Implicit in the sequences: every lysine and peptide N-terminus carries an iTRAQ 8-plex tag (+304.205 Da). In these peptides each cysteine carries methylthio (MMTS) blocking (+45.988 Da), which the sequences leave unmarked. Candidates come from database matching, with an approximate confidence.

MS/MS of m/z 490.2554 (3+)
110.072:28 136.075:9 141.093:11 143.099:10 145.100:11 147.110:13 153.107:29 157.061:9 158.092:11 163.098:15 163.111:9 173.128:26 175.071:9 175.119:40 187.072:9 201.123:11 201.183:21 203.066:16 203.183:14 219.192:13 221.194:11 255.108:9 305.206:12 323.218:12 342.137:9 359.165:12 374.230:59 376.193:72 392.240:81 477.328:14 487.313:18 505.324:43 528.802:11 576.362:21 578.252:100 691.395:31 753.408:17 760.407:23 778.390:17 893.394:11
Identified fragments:
578.25 y5
392.24 b1
376.19 y3
505.32 b2
175.12 y1
691.40 b4
173.13 int(SL-CO)
760.41 b5-H2O
576.36 b3
487.31 b2-H2O
203.07 int(DS)
477.33 a2
359.17 y3-NH3
201.12 int(SL)
893.39 y8
158.09 y1-NH3
175.07 int(DS-CO)
187.07 int(AD)
Peptide candidates:
1. SIADSLSDSNR | confident, 99%
Elemental formula: C52[13C]7H101N18[15N]O24
Calculated mass: 1467.7472 Da
Intensity explained: 61%
Cleavages seen: 7 of 10
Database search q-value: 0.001
Measured neutral mass: 1467.744 Da
Stretches of unproven order: S5-L6, S7-D8, S9-N10

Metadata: The sample under study is from Trichinella pseudospiralis. Recorded for this sample: material: excretory-secretory products of muscle larvae; time: muscle larva stage; isolates mixed: USA, Australia, Russia (2 channels each). Protein cleavage by trypsin. The mass spectrometer was Q Exactive.